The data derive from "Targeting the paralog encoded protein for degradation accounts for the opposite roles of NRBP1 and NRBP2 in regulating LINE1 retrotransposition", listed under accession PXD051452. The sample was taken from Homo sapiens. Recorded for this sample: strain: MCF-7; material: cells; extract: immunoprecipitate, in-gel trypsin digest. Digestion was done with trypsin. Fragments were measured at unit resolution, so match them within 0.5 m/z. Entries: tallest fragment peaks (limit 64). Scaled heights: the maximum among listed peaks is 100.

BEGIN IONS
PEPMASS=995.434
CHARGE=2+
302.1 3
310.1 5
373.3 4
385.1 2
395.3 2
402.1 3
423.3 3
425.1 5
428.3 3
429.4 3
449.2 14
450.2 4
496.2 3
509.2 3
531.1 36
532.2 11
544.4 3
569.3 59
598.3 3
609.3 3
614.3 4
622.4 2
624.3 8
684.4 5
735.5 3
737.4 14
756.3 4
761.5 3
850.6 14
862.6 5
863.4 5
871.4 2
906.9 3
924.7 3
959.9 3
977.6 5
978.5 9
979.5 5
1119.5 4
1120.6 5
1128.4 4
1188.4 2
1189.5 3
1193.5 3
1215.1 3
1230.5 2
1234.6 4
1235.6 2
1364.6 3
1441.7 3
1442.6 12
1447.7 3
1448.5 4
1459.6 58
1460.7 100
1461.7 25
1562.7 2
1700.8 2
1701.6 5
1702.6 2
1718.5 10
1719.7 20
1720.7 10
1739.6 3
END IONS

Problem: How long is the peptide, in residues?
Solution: Peptide length = 19 residues.

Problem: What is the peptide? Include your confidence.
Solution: HLC[Trioxidation]EPGADGAETFADGVPR
P(correct): 0.90

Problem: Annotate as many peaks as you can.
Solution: 402.1: b3; 428.3: y4; 496.2: y9^2; 531.1: b4; 532.2: b4 13C; 614.3: y6; 756.3: b7; 761.5: y7; 871.4: b8; 1119.5: y11; 1128.4: b11; 1234.6: y12; 1235.6: y12 13C; 1441.7: y15-18; 1442.6: y15-17; 1447.7: b14; 1459.6: y15; 1562.7: b15; 1700.8: b17-18; 1718.5: b17; 1739.6: y17

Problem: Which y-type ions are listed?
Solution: y4, y6, y7, y9, y11, y12, y15 and y17.

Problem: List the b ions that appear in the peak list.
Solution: b3, b4, b7, b8, b11, b14, b15 and b17.